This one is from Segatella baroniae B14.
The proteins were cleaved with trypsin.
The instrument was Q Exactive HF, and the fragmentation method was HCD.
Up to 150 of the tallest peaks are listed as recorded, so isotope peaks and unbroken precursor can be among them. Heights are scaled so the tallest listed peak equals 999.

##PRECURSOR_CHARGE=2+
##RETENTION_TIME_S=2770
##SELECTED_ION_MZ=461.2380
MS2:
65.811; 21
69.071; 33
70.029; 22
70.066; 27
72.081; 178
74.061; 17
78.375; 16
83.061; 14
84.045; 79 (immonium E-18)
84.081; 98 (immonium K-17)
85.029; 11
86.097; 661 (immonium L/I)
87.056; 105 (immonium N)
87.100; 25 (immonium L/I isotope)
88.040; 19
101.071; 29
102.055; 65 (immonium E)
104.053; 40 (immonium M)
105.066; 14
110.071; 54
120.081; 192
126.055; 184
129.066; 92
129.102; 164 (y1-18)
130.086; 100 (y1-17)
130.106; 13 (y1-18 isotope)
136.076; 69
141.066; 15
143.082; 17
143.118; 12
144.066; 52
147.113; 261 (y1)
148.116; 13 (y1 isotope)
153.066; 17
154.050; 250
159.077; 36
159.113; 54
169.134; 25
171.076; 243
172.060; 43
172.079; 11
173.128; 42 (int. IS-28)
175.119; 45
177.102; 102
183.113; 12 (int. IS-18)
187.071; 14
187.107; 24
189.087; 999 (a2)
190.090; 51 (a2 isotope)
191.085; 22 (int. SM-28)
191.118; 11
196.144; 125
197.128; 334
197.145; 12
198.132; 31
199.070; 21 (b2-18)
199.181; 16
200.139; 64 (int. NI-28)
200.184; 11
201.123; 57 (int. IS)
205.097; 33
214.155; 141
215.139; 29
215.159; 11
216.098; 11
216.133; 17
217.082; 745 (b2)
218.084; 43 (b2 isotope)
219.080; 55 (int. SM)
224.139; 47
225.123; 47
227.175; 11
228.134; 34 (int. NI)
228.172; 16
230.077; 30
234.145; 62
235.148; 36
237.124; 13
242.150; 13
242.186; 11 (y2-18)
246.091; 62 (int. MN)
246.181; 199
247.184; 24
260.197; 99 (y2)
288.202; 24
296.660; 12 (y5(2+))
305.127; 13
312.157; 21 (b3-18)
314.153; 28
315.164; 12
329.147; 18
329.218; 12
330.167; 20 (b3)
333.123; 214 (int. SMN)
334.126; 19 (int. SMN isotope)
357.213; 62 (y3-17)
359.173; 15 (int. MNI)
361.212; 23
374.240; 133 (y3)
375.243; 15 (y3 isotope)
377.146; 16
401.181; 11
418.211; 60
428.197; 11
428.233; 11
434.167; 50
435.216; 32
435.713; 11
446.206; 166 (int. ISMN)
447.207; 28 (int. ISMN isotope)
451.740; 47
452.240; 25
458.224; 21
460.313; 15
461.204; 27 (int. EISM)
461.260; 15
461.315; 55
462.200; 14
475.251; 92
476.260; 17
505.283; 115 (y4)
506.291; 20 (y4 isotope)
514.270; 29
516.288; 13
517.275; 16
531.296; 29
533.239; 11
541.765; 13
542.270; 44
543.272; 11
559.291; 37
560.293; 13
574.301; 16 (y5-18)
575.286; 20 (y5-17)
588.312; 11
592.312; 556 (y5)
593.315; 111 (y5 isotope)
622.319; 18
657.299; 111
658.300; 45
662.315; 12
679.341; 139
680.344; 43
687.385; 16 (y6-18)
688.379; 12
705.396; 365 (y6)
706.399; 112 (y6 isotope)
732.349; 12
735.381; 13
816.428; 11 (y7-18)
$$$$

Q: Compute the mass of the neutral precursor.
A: In daltons, 920.461, from (m/z − 1.00728) × 2.

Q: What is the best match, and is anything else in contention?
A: SEISMNIK
Reliability: 99%

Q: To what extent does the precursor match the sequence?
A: The mass error is -2.5 ppm, as the calculated m/z is 461.2391.

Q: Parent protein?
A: Small ribosomal subunit protein uS13 (rpsM, D8E037), residues 73 to 80.